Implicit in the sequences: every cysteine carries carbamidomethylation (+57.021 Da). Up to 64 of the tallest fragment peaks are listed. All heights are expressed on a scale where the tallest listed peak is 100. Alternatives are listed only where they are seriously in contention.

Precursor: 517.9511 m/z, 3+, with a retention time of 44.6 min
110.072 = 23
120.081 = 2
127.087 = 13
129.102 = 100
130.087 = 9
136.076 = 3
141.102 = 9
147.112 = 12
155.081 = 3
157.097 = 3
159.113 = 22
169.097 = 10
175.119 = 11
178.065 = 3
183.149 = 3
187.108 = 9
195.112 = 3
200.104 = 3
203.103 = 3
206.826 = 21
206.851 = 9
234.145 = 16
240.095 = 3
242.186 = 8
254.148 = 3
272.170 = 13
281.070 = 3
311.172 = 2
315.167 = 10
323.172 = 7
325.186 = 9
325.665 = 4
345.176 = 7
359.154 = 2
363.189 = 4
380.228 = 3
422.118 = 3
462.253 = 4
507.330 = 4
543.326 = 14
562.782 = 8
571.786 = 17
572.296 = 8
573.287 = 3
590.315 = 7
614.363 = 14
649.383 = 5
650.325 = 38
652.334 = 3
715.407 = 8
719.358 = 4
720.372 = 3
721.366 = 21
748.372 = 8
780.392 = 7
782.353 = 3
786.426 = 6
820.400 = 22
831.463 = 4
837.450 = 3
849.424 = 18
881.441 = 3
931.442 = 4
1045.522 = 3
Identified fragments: 147.112: y(1) | 234.145: y(2) | 363.189: y(3) | 462.253: y(4) | 590.315: y(5) | 719.358: y(6) | 820.400: y(7) | 1045.522: y(9) | 571.786: y(10)++ | 242.186: b(2) | 507.330: b(5) | 129.102: y(1)-H2O | 130.087: y(1)-NH3 | 345.176: y(3)-H2O | 572.296: y(5)-H2O | 573.287: y(5)-NH3 | 931.442: y(8)-NH3 | 562.782: y(10)-H2O++ | 715.407: b(7)-NH3 | 323.172: internal PPQ | 359.154: internal QTE
Call: IKPAPPQTEQVESK
Confidence: firm
Formula: C68H114N18O23
Precursor mass error: +0.7 ppm
Matched intensity: 42%
Organism: Homo sapiens
Observed mass: 1550.831 Da
Order not fixed by the main ion series: I1-K2, P3-A4, P6-Q7

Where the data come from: The sample comes from Homo sapiens. Sample details: strain: OVISE; material: cultured cells; genotype: ARID1A mutant with tet-inducible wild-type ARID1A; treatment: vehicle (DMSO); time: 96 h; medium: RPMI 1640 with 10% fetal calf serum. The method of fragmentation was HCD.